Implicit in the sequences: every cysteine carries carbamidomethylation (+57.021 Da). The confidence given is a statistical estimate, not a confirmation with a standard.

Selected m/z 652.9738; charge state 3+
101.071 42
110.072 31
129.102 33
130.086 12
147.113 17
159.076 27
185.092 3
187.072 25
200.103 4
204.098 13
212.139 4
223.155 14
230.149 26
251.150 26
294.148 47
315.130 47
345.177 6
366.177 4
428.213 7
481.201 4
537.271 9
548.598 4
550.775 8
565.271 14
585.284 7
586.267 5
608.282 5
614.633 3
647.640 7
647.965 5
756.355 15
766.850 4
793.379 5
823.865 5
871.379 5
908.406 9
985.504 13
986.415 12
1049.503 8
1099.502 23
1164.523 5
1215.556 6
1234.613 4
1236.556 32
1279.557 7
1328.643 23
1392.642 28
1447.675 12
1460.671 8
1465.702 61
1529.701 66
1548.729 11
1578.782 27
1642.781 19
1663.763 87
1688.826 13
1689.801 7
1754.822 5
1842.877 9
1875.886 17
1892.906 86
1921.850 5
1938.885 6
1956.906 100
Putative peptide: DAQLHLDDAVRGQEDM[+15.9949]K (confidence 0.99)
Elemental formula: C79H129N25O31S
Theoretical neutral mass: 1955.9007 Da
Share of listed intensity explained: 74%
Bonds covered: 12 of 16
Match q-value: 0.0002
Stretches of unproven order: A9-R11, G12-E14
Peaks accounted for:
- y1, 147.11
- y2, 294.15
- y9, 1049.50
- y10, 1164.52
- y11, 1279.56
- y12, 1392.64
- y13, 1529.70
- y14, 1642.78
- y16³⁺, 614.63
- b2, 187.07
- b3, 315.13
- b4, 428.21
- b5, 565.27
- b7, 793.38
- b8, 908.41
- b11, 1234.61
- b14, 1548.73
- b15, 1663.76
- y1-H2O, 129.10
- y1-NH3, 130.09
- y2-CH4SO, 230.15
- y3-CH4SO, 345.18
- y9-CH4SO, 985.50
- y11-CH4SO, 1215.56
- y12-CH4SO, 1328.64
- y13-CH4SO, 1465.70
- y13-H2O²⁺, 756.36
- y14-CH4SO, 1578.78
- b15-NH3²⁺, 823.87
- a2, 159.08
- precursor, 1956.91
- int AQ, 200.10
- int LH-CO, 223.16
- int LH, 251.15
- int HLD, 366.18
- int HLDD, 481.20
- immonium Q, 101.07
- immonium H, 110.07

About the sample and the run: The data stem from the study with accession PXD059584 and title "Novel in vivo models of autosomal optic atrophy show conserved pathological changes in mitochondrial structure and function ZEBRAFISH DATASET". The origin of the sample is Danio rerio. The sample: material: larval heads. Protein digestion was performed with trypsin. Acquired on Q Exactive. Where isotope peaks gave a fragment's charge, it was converted to its singly charged m/z.